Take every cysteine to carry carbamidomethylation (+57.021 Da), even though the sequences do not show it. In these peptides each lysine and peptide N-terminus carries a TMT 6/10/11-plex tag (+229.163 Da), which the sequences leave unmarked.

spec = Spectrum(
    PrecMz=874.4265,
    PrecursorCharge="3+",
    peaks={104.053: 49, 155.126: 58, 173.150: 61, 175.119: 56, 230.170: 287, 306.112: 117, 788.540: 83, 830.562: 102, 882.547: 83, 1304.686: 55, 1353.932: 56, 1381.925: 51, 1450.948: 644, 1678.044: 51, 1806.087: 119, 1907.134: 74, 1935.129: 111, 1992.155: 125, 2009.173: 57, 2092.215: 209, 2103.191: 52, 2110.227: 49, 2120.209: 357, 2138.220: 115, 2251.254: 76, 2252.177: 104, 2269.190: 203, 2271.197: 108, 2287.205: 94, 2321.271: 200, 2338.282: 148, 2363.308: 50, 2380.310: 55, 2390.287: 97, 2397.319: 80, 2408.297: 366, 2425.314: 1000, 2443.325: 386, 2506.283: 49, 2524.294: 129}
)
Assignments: b3+ (830.562), b6+ (1381.925), y3-H3PO4+ (306.112), b7-H3PO4+ (1450.948), b10-H3PO4+ (1806.087), b11-H3PO4+ (1935.129), b12-H3PO4+ (1992.155), b13-H3PO4+ (2120.209), b14-H3PO4+ (2251.254), a6+ (1353.932), imm. M (104.053), cleaved tag (230.170)
Candidates:
1. SKRPPKS[Phospho]PEEEGQMS[Phospho]S | probable, 95%
Modified residues: phosphorylation on S7 and phosphorylation on S15; Elemental formula: C96[13C]12H182N25[15N]3O40P2S; Share of listed intensity explained: 34%; Backbone bonds with an ion: 2 of 15; Species: Homo sapiens; Neutral mass: 2620.258 Da; Order not fixed by the main ion series: S1-R3, P4-K6, S7-S16

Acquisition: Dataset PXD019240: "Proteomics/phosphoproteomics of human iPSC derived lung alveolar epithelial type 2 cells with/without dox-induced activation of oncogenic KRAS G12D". The origin of the sample is Homo sapiens. The proteins underwent trypsin digestion. The measurements were made on Q Exactive HF-X. Fragment m/z values are singly charged equivalents where a charge could be assigned, and as recorded otherwise.